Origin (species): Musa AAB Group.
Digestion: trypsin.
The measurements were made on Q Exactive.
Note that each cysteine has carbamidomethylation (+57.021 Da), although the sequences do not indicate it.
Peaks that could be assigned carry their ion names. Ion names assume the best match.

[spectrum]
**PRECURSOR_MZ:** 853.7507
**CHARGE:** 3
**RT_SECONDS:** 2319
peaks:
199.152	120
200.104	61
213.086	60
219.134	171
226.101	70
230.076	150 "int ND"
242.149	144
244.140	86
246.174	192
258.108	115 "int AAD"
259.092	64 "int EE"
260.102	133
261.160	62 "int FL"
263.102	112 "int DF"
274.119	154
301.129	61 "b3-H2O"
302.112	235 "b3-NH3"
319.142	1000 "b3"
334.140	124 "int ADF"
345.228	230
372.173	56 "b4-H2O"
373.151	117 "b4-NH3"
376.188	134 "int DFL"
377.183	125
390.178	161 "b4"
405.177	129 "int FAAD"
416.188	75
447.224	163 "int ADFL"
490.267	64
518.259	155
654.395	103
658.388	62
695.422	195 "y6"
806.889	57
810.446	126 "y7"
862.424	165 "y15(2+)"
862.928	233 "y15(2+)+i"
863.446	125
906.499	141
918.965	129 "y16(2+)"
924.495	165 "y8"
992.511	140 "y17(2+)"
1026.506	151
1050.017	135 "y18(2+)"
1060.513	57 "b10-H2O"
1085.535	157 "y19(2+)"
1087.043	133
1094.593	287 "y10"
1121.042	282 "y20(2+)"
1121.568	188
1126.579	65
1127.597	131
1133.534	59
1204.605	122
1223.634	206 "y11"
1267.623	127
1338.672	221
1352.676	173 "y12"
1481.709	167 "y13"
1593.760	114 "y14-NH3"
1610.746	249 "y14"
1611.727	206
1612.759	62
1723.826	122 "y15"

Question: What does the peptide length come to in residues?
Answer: Length: 23 residues.

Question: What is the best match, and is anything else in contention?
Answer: NGFAADFLIEEEEGLNDHNVVVK
Chance of being right: 0.99